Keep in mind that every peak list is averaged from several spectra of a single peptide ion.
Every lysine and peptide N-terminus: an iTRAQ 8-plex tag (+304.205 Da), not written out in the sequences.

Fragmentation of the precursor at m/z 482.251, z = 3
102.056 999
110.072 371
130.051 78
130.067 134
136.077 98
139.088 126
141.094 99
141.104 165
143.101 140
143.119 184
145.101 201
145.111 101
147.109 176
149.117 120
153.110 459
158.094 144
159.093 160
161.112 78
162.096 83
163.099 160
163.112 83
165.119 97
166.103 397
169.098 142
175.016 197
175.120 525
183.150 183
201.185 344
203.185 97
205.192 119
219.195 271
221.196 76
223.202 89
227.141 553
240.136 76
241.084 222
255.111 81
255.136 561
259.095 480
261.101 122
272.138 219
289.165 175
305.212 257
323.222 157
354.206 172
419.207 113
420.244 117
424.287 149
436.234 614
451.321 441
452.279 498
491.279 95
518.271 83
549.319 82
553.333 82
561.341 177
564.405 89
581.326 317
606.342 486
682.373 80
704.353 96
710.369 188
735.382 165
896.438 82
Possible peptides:
* FEEEGIFNR 99%
Theoretical neutral mass: 1443.7301 Da | Matched intensity: 38% | Backbone bonds with an ion: 8 of 8 | Order not fixed by the main ion series: none
Peak annotations:
102.056 999 immonium E
110.072 371 unknown
130.051 78 unknown
130.067 134 unknown
136.077 98 unknown
139.088 126 unknown
141.094 99 unknown
141.104 165 unknown
143.101 140 unknown
143.119 184 unknown
145.101 201 unknown
145.111 101 unknown
147.109 176 unknown
149.117 120 unknown
153.110 459 unknown
158.094 144 y1-NH3
159.093 160 unknown
161.112 78 unknown
162.096 83 unknown
163.099 160 unknown
163.112 83 unknown
165.119 97 unknown
166.103 397 unknown
169.098 142 unknown
175.016 197 unknown
175.120 525 y1
183.150 183 unknown
201.185 344 unknown
203.185 97 unknown
205.192 119 unknown
219.195 271 unknown
221.196 76 unknown
223.202 89 unknown
227.141 553 unknown
240.136 76 unknown
241.084 222 unknown
255.111 81 unknown
255.136 561 unknown
259.095 480 unknown
261.101 122 unknown
272.138 219 y2-NH3
289.165 175 y2
305.212 257 whole tag
323.222 157 unknown
354.206 172 unknown
419.207 113 y3-NH3
420.244 117 unknown
424.287 149 a1
436.234 614 y3
451.321 441 unknown
452.279 498 b1
491.279 95 unknown
518.271 83 unknown
549.319 82 y4
553.333 82 a2
561.341 177 unknown
564.405 89 unknown
581.326 317 b2
606.342 486 y5
682.373 80 a3
704.353 96 unknown
710.369 188 b3
735.382 165 y6
896.438 82 b5

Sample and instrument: The sample was taken from Escherichia coli. Precursor fragmentation: HCD.